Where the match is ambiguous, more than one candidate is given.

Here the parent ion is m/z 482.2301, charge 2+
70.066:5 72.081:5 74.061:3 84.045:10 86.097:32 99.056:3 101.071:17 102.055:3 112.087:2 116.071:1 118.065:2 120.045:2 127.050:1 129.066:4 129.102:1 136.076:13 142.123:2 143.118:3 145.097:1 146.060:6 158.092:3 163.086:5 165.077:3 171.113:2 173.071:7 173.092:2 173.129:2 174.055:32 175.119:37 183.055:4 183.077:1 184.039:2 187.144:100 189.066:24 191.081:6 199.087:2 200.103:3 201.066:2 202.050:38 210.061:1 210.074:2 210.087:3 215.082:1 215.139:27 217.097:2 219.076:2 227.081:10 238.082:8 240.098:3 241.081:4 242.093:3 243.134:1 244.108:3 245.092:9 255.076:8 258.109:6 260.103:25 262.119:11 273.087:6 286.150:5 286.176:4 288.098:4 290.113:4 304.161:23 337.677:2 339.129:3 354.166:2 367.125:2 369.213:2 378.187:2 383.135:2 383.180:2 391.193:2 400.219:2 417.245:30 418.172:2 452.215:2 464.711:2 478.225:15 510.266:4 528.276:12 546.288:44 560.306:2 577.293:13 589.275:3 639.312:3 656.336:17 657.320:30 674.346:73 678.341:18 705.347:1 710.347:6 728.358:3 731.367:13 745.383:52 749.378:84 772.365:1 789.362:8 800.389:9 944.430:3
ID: W[Dioxidation]AQELER, fairly high
Elemental formula: C41H62N12O15; Precursor error: -0.1 ppm; Explained intensity: 40%; Backbone bonds with an ion: 6 of 6; Protein match: Uncharacterized protein (NVIE_004540, A0A060HGB8); Taxon: Nitrososphaera viennensis; Order not shown by the fragments: none
Peak annotations: imm E-H2O at 84.045; imm L/I at 86.097; imm Q at 101.071; imm E at 102.055; imm R-NH3 at 112.087; y1-NH3 at 158.092; y1 at 175.119; a1 at 191.081; a2 at 262.119; y2-H2O at 286.150; b2 at 290.113; y2 at 304.161; y5++ at 337.677; y3-NH3 at 400.219; y3 at 417.245; b3 at 418.172; y4-H2O at 528.276; y4 at 546.288; y5-H2O at 656.336; y5-NH3 at 657.320; y5 at 674.346; y6-NH3 at 728.358; y6 at 745.383

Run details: In terms of species, the sample is from Nitrososphaera viennensis EN76. Recorded for this sample: strain: EN76; material: membrane fraction; medium: freshwater medium with ammonium chloride and pyruvate; setting: continuous bioreactor culture; extract: n-dodecyl-beta-D-maltoside solubilised membrane proteins, gel bands. The protease used was trypsin. Tandem mass spectra were obtained on Q Exactive HF. Processing: isotope clusters collapsed and converted to charge 1; other peaks left as measured.